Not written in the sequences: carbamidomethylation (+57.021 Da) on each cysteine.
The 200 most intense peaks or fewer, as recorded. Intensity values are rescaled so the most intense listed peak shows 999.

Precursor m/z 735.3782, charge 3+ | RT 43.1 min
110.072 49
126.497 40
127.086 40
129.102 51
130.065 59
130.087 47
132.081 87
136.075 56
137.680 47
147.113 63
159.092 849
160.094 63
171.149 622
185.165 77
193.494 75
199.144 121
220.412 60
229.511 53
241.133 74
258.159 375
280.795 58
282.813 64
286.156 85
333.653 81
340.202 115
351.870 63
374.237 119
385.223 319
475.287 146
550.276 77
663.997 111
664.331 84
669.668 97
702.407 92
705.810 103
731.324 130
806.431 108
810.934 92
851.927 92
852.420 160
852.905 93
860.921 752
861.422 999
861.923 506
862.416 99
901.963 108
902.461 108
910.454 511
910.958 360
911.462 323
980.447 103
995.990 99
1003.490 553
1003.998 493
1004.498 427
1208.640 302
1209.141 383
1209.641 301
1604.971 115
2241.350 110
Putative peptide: VVWVGTNNHGHTAEQVTGGIK - highly likely
Modified residues: none
Matched intensity: 67%
Bond coverage: 7 of 20
Protein match: Platelet-activating factor acetylhydrolase IB subunit alpha1 (PAFAH1B3, Q15102)
Residues: 98-118
Annotated peaks: 110.072 (immonium H), 129.102 (y1-H2O), 130.087 (y1-NH3), 147.113 (y1), 159.092 (immonium W), 160.094 (immonium W M+1), 171.149 (a2), 199.144 (b2), 258.159 (internal VW-CO), 286.156 (internal VW), 374.237 (y4), 385.223 (b3), 475.287 (y5), 702.407 (y7), 860.921 (y17++), 861.422 (y17++ M+1), 861.923 (y17++ M+2), 910.454 (y18++), 910.958 (y18++ M+1), 911.462 (y18++ M+2), 1003.490 (y19++), 1003.998 (y19++ M+1), 1004.498 (y19++ M+2)

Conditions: Sample: Homo sapiens. Peptides were fragmented with HCD.